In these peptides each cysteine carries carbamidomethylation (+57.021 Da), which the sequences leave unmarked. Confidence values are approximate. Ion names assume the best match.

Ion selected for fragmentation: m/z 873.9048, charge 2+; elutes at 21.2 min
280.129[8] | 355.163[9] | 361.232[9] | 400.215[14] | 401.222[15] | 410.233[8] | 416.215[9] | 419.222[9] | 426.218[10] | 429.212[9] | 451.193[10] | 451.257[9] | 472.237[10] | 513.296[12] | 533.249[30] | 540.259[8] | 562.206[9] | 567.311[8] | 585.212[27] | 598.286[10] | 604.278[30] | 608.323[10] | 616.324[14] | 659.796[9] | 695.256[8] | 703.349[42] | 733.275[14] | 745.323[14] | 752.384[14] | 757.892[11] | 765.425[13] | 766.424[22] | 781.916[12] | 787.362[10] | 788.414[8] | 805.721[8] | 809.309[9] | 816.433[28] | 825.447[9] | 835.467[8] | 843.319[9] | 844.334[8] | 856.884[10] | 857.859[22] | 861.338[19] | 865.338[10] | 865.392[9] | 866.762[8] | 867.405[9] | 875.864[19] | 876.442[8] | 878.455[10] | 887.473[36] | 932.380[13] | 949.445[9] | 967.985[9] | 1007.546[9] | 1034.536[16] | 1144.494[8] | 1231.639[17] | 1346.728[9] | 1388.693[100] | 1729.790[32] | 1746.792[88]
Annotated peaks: 533.249 y(4) | 585.212 b(5) | 604.278 y(5) | 695.256 b(6)-H2O | 703.349 y(6) | 816.433 y(7) | 843.319 b(7)-NH3 | 865.392 p-NH3^2+ | 887.473 y(8) | 1034.536 y(9) | 1388.693 y(12) | 1746.792 p
Sequence: EDNPEQFAIVAWN[Deamidated]GR - very likely
Modified residues: deamidation on N13; Calculated mass: 1745.8009 Da; Mass error: -3.4 ppm; Cleavages seen: 8 of 14; Source protein: Inositol-1-monophosphatase (Amuc_1242, B2URI2); Location: 231-245; Measured neutral mass: 1745.795 Da; Order not shown by the fragments: E1-N3, P4-E5, W12-R15

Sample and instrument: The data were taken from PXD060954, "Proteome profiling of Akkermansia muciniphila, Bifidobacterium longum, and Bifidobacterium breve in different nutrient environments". The sample was obtained from Akkermansia muciniphila ATCC BAA-835. Sample conditions: strain: ATCC BAA-835; treatment: monoculture; medium: BHI base medium; material: cell pellet; time: 24 h. Protein digestion was performed with trypsin. Acquired on timsTOF Pro.